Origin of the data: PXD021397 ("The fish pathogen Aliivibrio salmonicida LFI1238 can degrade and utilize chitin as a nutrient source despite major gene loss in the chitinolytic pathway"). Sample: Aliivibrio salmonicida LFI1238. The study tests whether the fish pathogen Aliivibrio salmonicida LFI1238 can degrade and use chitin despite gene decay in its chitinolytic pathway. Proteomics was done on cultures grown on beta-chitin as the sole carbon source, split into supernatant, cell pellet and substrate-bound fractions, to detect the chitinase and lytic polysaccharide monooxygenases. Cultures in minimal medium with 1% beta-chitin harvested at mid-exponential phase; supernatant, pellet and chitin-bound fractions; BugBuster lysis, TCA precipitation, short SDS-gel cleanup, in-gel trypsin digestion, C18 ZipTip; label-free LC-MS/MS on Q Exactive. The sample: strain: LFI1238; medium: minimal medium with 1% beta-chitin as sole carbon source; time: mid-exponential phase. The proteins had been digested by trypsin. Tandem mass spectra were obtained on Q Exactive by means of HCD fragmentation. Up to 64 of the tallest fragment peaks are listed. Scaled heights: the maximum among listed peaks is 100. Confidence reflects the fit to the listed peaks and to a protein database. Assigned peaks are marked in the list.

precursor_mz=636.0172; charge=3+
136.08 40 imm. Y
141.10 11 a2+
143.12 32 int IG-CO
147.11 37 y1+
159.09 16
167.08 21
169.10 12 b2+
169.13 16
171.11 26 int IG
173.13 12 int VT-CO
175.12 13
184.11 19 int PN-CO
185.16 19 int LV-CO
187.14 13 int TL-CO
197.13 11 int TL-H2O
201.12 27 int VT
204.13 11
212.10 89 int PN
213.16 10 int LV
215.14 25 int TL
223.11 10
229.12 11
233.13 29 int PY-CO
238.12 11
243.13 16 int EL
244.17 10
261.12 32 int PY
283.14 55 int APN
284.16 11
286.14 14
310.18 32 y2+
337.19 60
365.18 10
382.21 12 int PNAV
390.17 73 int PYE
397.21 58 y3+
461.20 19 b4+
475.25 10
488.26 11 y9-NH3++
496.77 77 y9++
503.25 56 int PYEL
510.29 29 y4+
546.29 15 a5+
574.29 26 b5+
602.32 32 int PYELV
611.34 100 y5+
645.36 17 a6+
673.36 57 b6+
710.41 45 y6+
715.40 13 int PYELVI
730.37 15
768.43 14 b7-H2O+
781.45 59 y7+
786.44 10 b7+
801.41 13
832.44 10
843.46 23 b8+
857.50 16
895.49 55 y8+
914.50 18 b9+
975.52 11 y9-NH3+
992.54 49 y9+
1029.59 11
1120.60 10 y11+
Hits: {"APYELVIGAPNAVTLSYK": 0.99}
Molecular formula: C89H140N20O26
Calculated monoisotopic mass: 1905.0248 Da
Precursor mass error: +2.6 ppm